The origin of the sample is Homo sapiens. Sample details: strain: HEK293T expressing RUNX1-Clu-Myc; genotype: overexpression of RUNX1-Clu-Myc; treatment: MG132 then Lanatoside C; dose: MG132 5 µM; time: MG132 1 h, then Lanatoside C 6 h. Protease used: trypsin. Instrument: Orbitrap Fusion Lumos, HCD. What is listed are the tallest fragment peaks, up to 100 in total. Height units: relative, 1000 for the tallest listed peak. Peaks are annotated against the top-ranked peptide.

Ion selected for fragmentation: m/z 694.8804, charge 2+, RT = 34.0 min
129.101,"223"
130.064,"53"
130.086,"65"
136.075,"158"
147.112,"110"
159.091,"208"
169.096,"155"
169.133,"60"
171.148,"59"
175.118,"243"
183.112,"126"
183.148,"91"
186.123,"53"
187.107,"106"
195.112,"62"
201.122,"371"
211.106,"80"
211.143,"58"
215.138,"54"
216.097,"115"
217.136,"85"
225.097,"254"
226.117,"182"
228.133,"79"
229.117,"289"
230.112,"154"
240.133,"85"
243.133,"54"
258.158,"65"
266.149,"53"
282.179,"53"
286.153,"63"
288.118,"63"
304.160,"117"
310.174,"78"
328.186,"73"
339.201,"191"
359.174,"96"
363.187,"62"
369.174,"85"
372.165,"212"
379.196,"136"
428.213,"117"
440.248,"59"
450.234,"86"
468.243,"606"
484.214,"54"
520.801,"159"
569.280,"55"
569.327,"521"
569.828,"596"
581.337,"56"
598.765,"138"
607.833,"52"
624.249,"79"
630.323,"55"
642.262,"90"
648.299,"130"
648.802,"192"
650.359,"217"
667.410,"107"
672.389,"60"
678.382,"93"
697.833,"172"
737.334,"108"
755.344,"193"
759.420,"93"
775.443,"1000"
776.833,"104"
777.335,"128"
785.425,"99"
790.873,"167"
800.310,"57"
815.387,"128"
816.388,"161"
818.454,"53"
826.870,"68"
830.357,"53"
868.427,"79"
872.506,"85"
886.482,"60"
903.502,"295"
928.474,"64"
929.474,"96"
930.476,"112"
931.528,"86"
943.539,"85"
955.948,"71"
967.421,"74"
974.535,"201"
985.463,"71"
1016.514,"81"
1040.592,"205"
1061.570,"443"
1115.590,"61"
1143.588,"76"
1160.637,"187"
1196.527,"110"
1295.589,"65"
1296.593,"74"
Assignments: y1 (175.118), y7 (775.443), y8 (903.502), y9 (974.535), y10 (1061.570), y11 (1160.637), b2 (229.117), b3 (328.186), b11 (1143.588), y8-NH3 (886.482), b2-H2O (211.106), b3-H2O (310.174), b5-H2O (468.243), a2 (201.122)
Leading candidate: EVVSAQPATFLAR, 99%
Mods: none | Intensity explained: 29% | Species: Homo sapiens | Observed mass: 1387.746 Da | Residues the ladder does not order: E1-V2, P7-L11